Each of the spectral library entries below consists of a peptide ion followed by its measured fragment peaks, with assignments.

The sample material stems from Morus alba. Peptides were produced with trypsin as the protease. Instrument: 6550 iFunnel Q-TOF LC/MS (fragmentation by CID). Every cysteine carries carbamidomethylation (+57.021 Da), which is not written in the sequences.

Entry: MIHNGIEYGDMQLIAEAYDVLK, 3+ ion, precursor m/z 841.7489
70.0650	23	?
72.0807	16	Imm-V
84.0786	7	?
86.0955	100	Imm-L/I
101.0695	15	Imm-Q
104.0520	45	Imm-M
110.0693	13	Imm-H
136.0744	37	Imm-Y
147.1119	15	y1
150.0575	9	?
155.0802	9	?
187.1051	9	?
196.1418	7	?
199.1800	23	?
207.1215	15	?
211.1393	9	?
256.1655	11	?
259.0995	7	?
260.1105	8	?
260.1932	17	y2
262.1028	9	?
263.1374	95	?
309.1254	11	?
316.1426	12	?
320.1201	8	?
374.1724	8	?
391.1582	10	?
412.2114	9	?
447.1479	8	?
462.2356	18	?
465.1464	8	?
475.2885	9	?
479.7255	10	b8^2
486.2138	10	?
487.2108	15	?
499.7553	10	?
527.2426	8	?
550.2130	7	?
551.2505	15	?
560.3812	12	?
567.2216	10	?
578.2368	9	?
587.4666	8	?
599.7751	9	?
622.3003	10	?
629.7825	21	?
630.2917	9	?
631.2637	17	b11^2
635.8026	9	?
638.3527	23	?
639.7933	10	?
652.3341	12	?
654.8097	8	?
666.3427	12	b6
668.7878	7	?
686.3160	18	?
695.3077	34	b12^2
700.2016	14	?
708.3929	34	y6
719.3203	8	?
729.3318	11	?
737.8348	19	?
738.3679	9	?
742.8327	22	b13-H2O^2
744.3298	15	?
751.8392	14	b13^2
752.3409	18	b13^2 iso1
765.8415	22	?
776.0456	8	?
781.1636	8	?
786.3411	8	?
791.5978	13	?
794.3761	8	?
795.3798	13	b7
807.3528	8	?
819.4175	9	y7-H2O
823.3894	7	?
837.4317	50	y7
839.3339	10	?
865.4222	9	?
882.0817	14	?
908.4644	78	y8
958.4437	18	b8
1005.7941	10	?
1010.9365	7	?
1015.4523	8	b9
1018.4972	7	?
1021.5483	23	y9
1025.4608	9	b18^2
1054.4871	18	?
1091.5411	8	?
1130.4855	17	b10
1133.5366	12	?
1134.6298	26	y10
1197.5652	12	?
1201.5109	7	?
1216.1194	7	?
1219.6127	7	?
1261.5431	11	b11
1419.6786	12	?
Match confidence: 99%